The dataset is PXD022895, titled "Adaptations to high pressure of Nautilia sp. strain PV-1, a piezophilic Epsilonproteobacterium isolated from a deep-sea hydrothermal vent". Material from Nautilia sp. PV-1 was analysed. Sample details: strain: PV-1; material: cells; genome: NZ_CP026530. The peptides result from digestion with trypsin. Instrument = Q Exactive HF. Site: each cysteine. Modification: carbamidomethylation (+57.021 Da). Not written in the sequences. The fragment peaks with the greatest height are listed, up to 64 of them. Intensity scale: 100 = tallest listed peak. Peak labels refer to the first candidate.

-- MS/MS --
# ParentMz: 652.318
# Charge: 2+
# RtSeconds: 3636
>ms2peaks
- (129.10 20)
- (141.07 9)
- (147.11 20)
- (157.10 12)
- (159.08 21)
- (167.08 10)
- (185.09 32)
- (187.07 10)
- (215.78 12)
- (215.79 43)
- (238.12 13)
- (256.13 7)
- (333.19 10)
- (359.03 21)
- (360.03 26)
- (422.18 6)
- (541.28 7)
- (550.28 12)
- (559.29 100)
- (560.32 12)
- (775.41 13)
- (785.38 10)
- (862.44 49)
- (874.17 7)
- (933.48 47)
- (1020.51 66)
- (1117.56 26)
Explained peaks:
mz,ion
147.11,y1 +K
333.19,y2 +W
560.32,y5 +GGL
775.41,y7 +SQ
862.44,y8 +S
933.48,y9 +A
1020.51,y10 +S
1117.56,y11 +P
559.29,y11 2+
187.07,b2 +GE
129.10,y1-H2O
550.28,y11-H2O 2+
159.08,a2
256.13,a3
157.10,int. PS-CO
167.08,int. PS-H2O
185.09,int. PS
Likeliest peptide: GEPSASSQGGLWK
Probability correct: 99%
Modifications: none
Formula: C56H86N16O20
Matched intensity: 75%
Cleavages seen: 8 of 12
Source protein: NADH-ubiquinone oxidoreductase 20 kDa subunit (NAMH_1422, B9L626)
Observed mass: 1302.621 Da